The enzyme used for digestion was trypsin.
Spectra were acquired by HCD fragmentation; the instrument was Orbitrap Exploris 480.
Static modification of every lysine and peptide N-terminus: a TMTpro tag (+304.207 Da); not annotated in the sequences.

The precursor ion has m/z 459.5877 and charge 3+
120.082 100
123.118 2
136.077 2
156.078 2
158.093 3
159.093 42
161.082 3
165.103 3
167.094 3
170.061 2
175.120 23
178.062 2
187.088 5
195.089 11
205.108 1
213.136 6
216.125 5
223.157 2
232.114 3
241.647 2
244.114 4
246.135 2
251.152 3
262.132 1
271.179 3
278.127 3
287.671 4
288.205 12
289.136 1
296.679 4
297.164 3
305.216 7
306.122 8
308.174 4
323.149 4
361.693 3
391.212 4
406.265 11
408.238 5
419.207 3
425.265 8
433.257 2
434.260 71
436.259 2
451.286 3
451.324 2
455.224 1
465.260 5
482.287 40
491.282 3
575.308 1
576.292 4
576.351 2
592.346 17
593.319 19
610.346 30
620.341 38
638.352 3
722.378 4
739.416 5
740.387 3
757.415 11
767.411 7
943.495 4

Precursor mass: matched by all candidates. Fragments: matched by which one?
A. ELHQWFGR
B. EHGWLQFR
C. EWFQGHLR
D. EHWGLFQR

Result: C, EWFQGHLR.

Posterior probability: 99%
Interpreted peaks:
imm F 120.082
b1 434.260
imm W 159.093
y4 482.287
b2 620.341
y5 610.346
y1 175.120
y5-17 593.319
a2 592.346
y2 288.205
y6 757.415
int GH 195.089
a1 406.265
y3 425.265
cleaved tag 305.216
b3 767.411
y3^2 213.136
a3 739.416
y3-17 408.238
y4-17 465.260
int GHL 308.174
y7 943.495
int QGH 323.149
y2-17 271.179
y5-17^2 297.164
int GH-28 167.094
int HL 251.152
y1-17 158.093
y6-17 740.387
y4^2 241.647
int HL-28 223.157